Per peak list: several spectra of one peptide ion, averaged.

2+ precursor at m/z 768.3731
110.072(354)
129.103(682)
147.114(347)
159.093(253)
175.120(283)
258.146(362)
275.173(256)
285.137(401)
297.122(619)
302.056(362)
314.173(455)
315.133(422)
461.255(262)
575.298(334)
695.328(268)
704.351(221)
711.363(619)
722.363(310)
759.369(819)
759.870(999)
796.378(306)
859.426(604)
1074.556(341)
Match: EGQFSKHFNWQK - almost certain
PTMs: none | Molecular formula: C71H98N20O19 | Calculated mass: 1534.7317 Da | Explained intensity: 80% | Cleavages seen: 8 of 11 | Protein match: Xaa-Pro dipeptidase (pepQ, P21165) | Location: 399-410 | Species: Escherichia coli
Ion assignments:
759.87 → precursor-NH3 2+
759.37 → precursor-H2O 2+
129.10 → y1-H2O
297.12 → b3-H2O
859.43 → y6
315.13 → b3
285.14 → internal HF
258.15 → y2-NH3
110.07 → Imm-H
147.11 → y1
1074.56 → y8
575.30 → y4
722.36 → y5
796.38 → b7-H2O
695.33 → b11 2+
461.26 → y3
275.17 → y2
159.09 → Imm-W

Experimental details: Sample from Escherichia coli. Spectra were acquired by HCD fragmentation.